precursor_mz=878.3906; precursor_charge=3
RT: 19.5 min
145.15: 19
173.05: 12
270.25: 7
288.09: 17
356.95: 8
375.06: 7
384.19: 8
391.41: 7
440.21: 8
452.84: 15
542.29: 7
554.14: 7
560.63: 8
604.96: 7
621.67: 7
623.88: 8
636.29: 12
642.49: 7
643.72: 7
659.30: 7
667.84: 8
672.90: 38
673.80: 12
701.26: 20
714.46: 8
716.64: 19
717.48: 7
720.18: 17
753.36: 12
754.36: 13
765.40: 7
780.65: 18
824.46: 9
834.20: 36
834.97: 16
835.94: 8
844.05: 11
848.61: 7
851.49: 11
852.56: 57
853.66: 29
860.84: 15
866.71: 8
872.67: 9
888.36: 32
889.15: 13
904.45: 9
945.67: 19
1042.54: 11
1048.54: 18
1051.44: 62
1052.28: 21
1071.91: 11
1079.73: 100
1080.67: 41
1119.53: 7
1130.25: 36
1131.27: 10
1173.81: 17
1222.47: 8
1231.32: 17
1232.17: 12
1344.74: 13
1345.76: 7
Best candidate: TADSTGPNDAGSGASPGAAGSGPTSGDKSR - very high, 99%
Modifications: none; Elemental formula: C102H165N35O47; Monoisotopic mass: 2632.1597 Da; Share of listed intensity explained: 58%; Taxon: Methylorubrum extorquens; Measured neutral mass: 2632.150 Da; Termini: one end was not made by the enzyme; Residues the ladder does not order: T1-A2, P7-N8, G11-S12, G13-A14, P16-A18, G20-S21, G22-R30
Peak assignments: {"a2+": 145.15, "b2+": 173.05, "b3-H2O+": 270.25, "b3+": 288.09, "b4+": 375.06, "y9++": 452.84, "b15-H2O++": 636.29, "y15++": 672.90, "y24+++": 701.26, "y16++": 716.64, "y25+++": 720.18, "y18++": 780.65, "y20++": 852.56, "precursor-H2O+++": 872.67, "y21++": 888.36, "y9+": 904.45, "y22++": 945.67, "y11+": 1048.54, "y24++": 1051.44, "y25++": 1079.73, "y12+": 1119.53, "y26++": 1130.25, "y27++": 1173.81, "y28++": 1231.32, "y15+": 1344.74, "y15+ isotope": 1345.76}

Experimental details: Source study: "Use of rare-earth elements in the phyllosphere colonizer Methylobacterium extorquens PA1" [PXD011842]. The origin of the sample is Methylorubrum extorquens PA1. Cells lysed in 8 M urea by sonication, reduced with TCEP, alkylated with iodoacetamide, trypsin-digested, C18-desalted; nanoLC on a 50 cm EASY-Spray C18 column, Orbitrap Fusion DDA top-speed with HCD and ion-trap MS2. Conditions of this sample: strain: PA1; material: bacterial cells; setting: in planta (Arabidopsis thaliana phyllosphere). Enzymatic digestion was performed using trypsin. Measured on Orbitrap Fusion (HCD). The fragment scans are low resolution (about ±0.5 m/z).